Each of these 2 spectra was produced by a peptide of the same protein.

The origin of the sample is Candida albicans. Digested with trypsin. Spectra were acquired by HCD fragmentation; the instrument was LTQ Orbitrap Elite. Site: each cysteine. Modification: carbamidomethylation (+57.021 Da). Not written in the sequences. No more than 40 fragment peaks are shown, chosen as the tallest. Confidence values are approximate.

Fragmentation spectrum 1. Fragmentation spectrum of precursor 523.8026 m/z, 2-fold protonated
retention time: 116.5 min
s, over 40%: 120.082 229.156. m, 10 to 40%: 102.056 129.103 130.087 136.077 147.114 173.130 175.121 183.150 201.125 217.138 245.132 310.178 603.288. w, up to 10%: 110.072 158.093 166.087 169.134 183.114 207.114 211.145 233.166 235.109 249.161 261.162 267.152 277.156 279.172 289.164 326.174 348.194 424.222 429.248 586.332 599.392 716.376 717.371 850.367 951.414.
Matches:
- LSFLYLYK - confident
Assignments: 147.114 [y1], 310.178 [y2], 586.332 [y4], 201.125 [b2], 348.194 [b3], 129.103 [y1-H2O], 130.087 [y1-NH3], 183.114 [b2-H2O], 173.130 [a2], 120.082 [F immonium], 136.077 [Y immonium]

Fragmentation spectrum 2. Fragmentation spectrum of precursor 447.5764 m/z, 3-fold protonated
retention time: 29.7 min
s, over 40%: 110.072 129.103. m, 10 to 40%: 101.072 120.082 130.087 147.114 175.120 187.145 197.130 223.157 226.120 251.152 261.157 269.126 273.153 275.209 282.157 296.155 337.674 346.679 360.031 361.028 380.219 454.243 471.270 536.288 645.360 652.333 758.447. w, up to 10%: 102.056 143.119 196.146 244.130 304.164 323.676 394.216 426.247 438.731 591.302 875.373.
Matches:
- ERPAHTIFQNK - confident
Assignments: 147.114 [y1], 261.157 [y2], 536.288 [y4], 454.243 [b4], 591.302 [b5], 296.155 [b5^2], 346.679 [b6^2], 129.103 [y1-H2O], 130.087 [y1-NH3], 244.130 [y2-NH3], 269.126 [b2-NH3], 337.674 [b6-H2O^2], 394.216 [b7-H2O^2], 102.056 [a1], 426.247 [a4], 101.072 [Q immonium], 110.072 [H immonium], 120.082 [F immonium]

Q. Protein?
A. Coatomer subunit alpha (CAALFM_C301720CA, A0A1D8PJB0).

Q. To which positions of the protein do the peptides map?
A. ERPAHTIFQNK (330-340), LSFLYLYK (714-721).

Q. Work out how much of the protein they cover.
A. 19 of 1221 residues (2%).